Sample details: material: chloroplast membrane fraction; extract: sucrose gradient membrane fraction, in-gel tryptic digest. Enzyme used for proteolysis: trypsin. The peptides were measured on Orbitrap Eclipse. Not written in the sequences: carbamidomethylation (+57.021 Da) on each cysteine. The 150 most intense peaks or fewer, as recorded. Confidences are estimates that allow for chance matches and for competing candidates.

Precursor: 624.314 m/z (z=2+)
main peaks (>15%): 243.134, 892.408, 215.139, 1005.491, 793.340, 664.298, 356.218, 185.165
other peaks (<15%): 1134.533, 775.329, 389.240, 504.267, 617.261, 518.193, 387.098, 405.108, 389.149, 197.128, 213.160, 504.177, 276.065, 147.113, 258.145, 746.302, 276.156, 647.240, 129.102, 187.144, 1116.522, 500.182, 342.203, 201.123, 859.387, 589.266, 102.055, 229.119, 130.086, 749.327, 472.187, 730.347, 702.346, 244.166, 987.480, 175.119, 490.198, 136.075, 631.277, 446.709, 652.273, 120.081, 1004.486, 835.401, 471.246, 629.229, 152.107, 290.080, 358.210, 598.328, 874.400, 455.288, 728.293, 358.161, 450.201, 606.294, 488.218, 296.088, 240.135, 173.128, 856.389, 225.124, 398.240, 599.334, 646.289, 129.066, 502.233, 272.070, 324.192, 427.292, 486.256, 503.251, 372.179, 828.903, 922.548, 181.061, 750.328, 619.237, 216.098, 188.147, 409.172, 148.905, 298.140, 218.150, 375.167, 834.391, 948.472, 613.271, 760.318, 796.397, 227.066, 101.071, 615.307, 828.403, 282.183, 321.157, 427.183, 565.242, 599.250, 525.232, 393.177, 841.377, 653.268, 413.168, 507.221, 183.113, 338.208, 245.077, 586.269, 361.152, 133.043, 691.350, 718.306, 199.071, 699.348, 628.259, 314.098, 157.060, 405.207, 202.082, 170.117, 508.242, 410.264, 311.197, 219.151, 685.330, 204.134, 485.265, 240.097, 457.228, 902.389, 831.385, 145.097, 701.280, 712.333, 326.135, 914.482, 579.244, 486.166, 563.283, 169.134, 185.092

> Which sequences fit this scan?
  LEIVECDLEK - very strong

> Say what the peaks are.
  147.11 y_1
  276.16 y_2
  389.24 y_3
  504.27 y_4
  664.30 y_5
  793.34 y_6
  892.41 y_7
  446.71 y_7^2
  1005.49 y_8
  503.25 y_8^2
  1134.53 y_9
  243.13 b_2
  356.22 b_3
  455.29 b_4
  859.39 b_7
  129.10 y_1-H2O
  130.09 y_1-NH3
  258.15 y_2-H2O
  486.26 y_4-H2O
  646.29 y_5-H2O
  775.33 y_6-H2O
  874.40 y_7-H2O
  987.48 y_8-H2O
  1116.52 y_9-H2O
  225.12 b_2-H2O
  338.21 b_3-H2O
  841.38 b_7-H2O
  215.14 a_2
  427.29 a_4
  615.31 prec-H2O^2
  185.17 int IV-CO
  201.12 int VE-CO
  213.16 int IV
  229.12 int VE
  272.07 int EC-H2O
  276.07 int CD
  290.08 int EC
  324.19 int EIV-H2O
  342.20 int EIV
  358.16 int DLE
  387.10 int ECD-H2O
  389.15 int VEC
  405.11 int ECD
  471.25 int EIVE
  502.23 int IVEC
  504.18 int VECD
  518.19 int ECDL
  102.06 imm. E
  133.04 imm. C(cam)

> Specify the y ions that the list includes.
y1, y2, y3, y4, y5, y6, y7, y8 and y9.